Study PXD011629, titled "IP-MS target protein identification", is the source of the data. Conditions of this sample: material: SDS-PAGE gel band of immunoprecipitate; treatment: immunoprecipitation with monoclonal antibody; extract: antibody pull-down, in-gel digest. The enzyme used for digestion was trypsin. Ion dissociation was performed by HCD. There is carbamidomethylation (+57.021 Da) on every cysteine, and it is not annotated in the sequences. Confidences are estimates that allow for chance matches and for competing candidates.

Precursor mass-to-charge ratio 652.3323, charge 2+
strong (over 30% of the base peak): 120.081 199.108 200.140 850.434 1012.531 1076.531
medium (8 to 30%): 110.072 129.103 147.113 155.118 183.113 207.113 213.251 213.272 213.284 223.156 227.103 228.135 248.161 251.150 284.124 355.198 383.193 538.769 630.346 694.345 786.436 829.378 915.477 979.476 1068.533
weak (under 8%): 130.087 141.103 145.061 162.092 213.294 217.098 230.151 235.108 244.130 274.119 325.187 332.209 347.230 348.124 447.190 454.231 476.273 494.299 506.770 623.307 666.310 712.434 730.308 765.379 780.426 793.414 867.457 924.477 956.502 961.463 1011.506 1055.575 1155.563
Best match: NLPEGVAM(+15.99)EVTK
Confidence in the match: very high
Molecular formula: C55H94N14O20S
Precursor mass error: +0.8 ppm
Bonds covered: 10 of 11
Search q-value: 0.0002
Observed mass: 1302.650 Da
Order not shown by the fragments: N1-L2
Peaks accounted for: {"y(1)": 147.113, "y(2)": 248.161, "y(3)": 347.230, "y(4)": 476.273, "y(5)": 623.307, "y(6)": 694.345, "y(7)": 793.414, "y(8)": 850.434, "y(9)": 979.476, "y(10)": 1076.531, "y(10)^2+": 538.769, "b(2)": 228.135, "b(3)": 325.187, "b(4)": 454.231, "y(1)-18": 129.103, "y(1)-17": 130.087, "y(2)-18": 230.151, "y(6)-64": 630.346, "y(8)-64": 786.436, "y(9)-64": 915.477, "y(9)-18": 961.463, "y(10)-64": 1012.531, "y(10)-64^2+": 506.770, "a(2)": 200.140, "internal-PE-28": 199.108, "internal-PE": 227.103, "internal-PEG": 284.124, "internal-AM(+15.99)E": 348.124, "internal-PEGV": 383.193, "internal-VAM(+15.99)E": 447.190}